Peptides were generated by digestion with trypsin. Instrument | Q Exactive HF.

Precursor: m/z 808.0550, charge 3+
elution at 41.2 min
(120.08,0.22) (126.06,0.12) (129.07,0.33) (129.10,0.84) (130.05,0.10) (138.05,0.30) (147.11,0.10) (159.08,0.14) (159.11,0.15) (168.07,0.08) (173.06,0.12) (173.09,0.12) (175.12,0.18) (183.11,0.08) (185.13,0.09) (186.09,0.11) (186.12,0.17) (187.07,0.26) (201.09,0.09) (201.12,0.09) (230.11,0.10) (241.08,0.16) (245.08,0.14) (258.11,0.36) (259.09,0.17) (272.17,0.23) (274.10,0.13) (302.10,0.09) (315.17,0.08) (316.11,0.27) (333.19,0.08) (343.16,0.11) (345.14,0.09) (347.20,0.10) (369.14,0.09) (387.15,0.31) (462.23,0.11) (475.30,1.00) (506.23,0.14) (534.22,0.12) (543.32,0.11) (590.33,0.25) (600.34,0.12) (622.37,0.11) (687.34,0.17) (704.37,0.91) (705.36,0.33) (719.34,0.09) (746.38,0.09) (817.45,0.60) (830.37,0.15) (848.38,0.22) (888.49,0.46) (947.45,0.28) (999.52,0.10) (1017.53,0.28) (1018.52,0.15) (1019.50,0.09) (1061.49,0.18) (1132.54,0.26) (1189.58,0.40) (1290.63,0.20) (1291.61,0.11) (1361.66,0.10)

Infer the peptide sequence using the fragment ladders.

The precursor appears at m/z 808.0550 with charge 3+; its neutral mass is 2421.143 Da.

y ions, from the C-terminus, starting at water plus a proton (19.018):
y1 147.11: +128.09 = K
y(n) 475.30: +328.19 = residues left unassigned
y(n) 590.33: +115.03 = maybe D
y(n) 704.37: +114.04 = N
y(n) 817.45: +113.08 = L/I
y(n) 888.49: +71.04 = A
y(n) 1017.53: +129.04 = E
y(n) 1189.58: +172.05 = a gap, perhaps D + G
y(n) 1290.63: +101.05 = T
y(n) 1361.66: +71.03 = A
Delta (MH+ - last y): 1060.49 = residues left unassigned

b series, N-terminal residue first, counted from a proton (1.007):
b(n) 129.07: +128.06 = a gap, perhaps Q, or A + G
b(n) 258.11: +129.04 = E
b(n) 387.15: +129.04 = E
b(n) 534.22: +147.07 = F
b(n) 719.34: +185.12 = a gap, perhaps G + K
b(n) 848.38: +129.04 = E
b(n) 947.45: +99.07 = V
b(n) 1061.49: +114.04 = N

Together the steps give <128.06>EEF<185.12>EVNAT<172.05>EALN<115.03><328.19>K, with each open stretch written as its mass. L stands for leucine or isoleucine, which have the same mass.

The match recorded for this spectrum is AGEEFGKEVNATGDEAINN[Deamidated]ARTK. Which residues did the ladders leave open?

Gap 128.06 -> AG (128.059)
Gap 185.12 -> GK (185.116)
Gap 172.05 -> GD (172.048)
Gap 115.03 -> N[Deamidated] (115.027)
Gap 328.19 -> ART (328.186)
Peptide mass: 2421.141 Da (calculated).

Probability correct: 0.98
Explained peaks: 475.30 (y4), 704.37 (y6), 129.10 (y1-H2O), 817.45 (y7), 888.49 (y8), 1189.58 (y11), 258.11 (b3), 129.07 (b2), 387.15 (b4), 947.45 (b9), 1017.53 (y9), 316.11 (internal-GEE), 187.07 (internal-GE), 590.33 (y5), 848.38 (b8), 120.08 (imm F), 1290.63 (y12), 1061.49 (b10), 687.34 (y6-NH3), 259.09 (internal-EE), 186.12 (internal-GK), 241.08 (internal-EE-H2O), 830.37 (b8-H2O), 1018.52 (y19 2+), 159.08 (internal-TG), 506.23 (a5), 245.08 (internal-DE), 274.10 (internal-TGD), 173.09 (internal-AT), 534.22 (b5), 173.06 (internal-GD), 186.09 (internal-NA), 343.16 (internal-EVN), 462.23 (internal-EFGK), 1361.66 (y13), 230.11 (a3), 147.11 (y1), 999.52 (y9-H2O), 201.09 (internal-EA), 369.14 (b4-H2O), 719.34 (b7), 185.13 (internal-AI), 345.14 (internal-ATGD), 302.10 (internal-GDE), 315.17 (internal-GKE), 333.19 (internal-FGK)